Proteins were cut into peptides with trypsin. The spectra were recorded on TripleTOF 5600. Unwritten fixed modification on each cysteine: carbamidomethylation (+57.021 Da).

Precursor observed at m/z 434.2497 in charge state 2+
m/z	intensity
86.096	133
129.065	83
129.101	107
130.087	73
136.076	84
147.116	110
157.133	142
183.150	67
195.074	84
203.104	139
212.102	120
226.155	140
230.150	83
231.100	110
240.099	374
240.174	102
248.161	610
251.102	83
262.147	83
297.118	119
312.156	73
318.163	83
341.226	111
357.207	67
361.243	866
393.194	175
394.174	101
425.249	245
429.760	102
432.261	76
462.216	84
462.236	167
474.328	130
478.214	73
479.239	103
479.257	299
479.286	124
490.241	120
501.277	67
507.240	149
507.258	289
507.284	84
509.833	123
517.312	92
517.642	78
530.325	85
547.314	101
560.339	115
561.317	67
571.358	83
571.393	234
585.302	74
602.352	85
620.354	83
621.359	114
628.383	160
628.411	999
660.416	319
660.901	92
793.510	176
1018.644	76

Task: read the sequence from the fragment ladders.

The neutral mass of the precursor (m/z 434.2497, 2+) is 866.485 Da.

y-ion series, C-terminus onward, starting at 19.018 (water plus a proton):
y1 147.116: +128.098 = K
y2 248.161: +101.045 = T
y3 361.243: +113.082 = L/I
y4 474.328: +113.085 = L/I
y5 571.393: +97.065 = P
y6 628.411: +57.018 = G
Step from the final y ion to the whole peptide (MH+): 239.08 = a gap of unknown composition

The b series goes from the N-terminus, and its starting value is a proton (1.007):
b(n) 240.099: +239.092 = a gap of unknown composition
b(n) 297.118: +57.019 = G
b(n) 394.174: +97.056 = P
b(n) 507.258: +113.084 = L/I
Beyond the last b ion, up to the whole peptide (MH+, less water): 342.22 = a gap of unknown composition

These steps get as far as (239.092 Da)GPLLTK, leaving the gaps open. L stands for leucine or isoleucine, which have the same mass.

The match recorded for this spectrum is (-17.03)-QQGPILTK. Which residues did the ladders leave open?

The gap of 239.092 is (-17.03)-QQ, calculated 239.091.
Total: 866.486 Da calculated, 866.485 Da from the precursor.

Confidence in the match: very strong, 99%
Interpreted peaks: 628.41 y6, 361.24 y3, 248.16 y2, 240.10 b2, 507.26 b5, 425.25 parent-H2O++, 571.39 y5, 86.10 imm(L/I), 474.33 y4, 212.10 a2, 297.12 b3, 147.12 y1, 129.10 y1-H2O, 394.17 b4, 230.15 y2-H2O, 130.09 y1-NH3